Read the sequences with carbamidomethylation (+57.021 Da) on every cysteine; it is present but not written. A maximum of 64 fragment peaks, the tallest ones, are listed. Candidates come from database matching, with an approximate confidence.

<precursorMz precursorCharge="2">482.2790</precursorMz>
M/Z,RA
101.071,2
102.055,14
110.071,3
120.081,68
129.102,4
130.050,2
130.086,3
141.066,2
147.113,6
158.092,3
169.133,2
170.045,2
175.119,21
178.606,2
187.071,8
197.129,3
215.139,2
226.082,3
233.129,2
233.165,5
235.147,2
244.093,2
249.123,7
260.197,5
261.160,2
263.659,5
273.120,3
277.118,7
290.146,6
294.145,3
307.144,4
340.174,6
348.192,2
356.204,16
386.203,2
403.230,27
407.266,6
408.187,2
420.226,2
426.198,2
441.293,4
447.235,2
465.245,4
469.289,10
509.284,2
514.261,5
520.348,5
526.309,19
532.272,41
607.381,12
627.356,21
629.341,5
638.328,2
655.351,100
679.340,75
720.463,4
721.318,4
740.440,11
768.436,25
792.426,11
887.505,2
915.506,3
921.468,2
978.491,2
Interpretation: ENLSLFLK
Certainty: 99%
Modified residues: none; Theoretical neutral mass: 962.5437 Da; Mass error: -0.2 ppm; Explained intensity: 21%; Measured neutral mass: 962.543 Da; Residues whose order the peaks leave open: E1-N2
Interpreted peaks: 102.055 (a1), 120.081 (Imm-F), 129.102 (y1-H2O), 130.086 (y1-NH3), 147.113 (y1), 226.082 (b2-H2O), 244.093 (b2), 260.197 (y2), 348.192 (internal-SLF), 407.266 (y3), 426.198 (b4-H2O), 520.348 (y4), 607.381 (y5), 720.463 (y6)

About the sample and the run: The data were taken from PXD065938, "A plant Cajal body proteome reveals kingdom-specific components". Species: Nicotiana benthamiana. Recorded for this sample: material: leaf nuclear fractions and isolated Cajal bodies; extract: fluorescence-activated sorted nuclei and particles, crosslink reversed; method: label-free, Orbitrap Exploris 480, top20 HCD; pooled peak list. Digestion of the proteins employed trypsin. Fragments with a clear isotope pattern were recalculated as singly charged ions.